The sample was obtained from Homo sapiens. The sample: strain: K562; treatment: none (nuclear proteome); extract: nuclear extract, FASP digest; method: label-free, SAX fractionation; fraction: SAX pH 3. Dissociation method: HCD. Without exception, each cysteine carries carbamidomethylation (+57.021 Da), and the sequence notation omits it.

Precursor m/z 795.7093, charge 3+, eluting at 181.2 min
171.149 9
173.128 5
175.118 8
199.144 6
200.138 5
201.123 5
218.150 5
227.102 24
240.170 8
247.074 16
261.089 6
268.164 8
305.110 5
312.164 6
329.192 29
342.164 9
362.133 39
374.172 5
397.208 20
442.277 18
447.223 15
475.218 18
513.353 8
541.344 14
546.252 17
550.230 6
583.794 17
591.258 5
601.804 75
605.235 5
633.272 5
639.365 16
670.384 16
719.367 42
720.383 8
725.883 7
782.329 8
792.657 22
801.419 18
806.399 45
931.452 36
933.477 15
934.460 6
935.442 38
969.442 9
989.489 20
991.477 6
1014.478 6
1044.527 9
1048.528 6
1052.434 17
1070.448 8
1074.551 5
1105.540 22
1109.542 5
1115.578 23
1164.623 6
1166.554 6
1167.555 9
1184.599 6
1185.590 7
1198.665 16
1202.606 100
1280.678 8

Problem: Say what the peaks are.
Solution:
218.150 y2
719.367 y6
806.399 y7
935.442 y8
1048.528 y9
1105.540 y10
1202.606 y11
601.804 y11^2+
247.074 b2
550.230 b5
782.329 b7
200.138 y2-H2O
201.123 y2-NH3
1184.599 y11-H2O
1185.590 y11-NH3
633.272 b6-H2O
268.164 internal IPG
374.172 internal PFE
397.208 internal PGIE

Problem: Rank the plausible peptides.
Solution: MDVGFTMSNSIPGIESPFEQAK
Estimated confidence: near certain

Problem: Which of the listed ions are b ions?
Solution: b2, b5 and b7.

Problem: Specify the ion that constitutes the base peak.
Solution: Peak at m/z 1202.606, assigned y11: the last 11 residues (PGIESPFEQAK), charge 1+.

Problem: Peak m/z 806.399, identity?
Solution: The ion at m/z 806.399 is y7, corresponding to the last 7 residues (SPFEQAK), charge 1+.

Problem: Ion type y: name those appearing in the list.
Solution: y2, y6, y7, y8, y9, y10 and y11.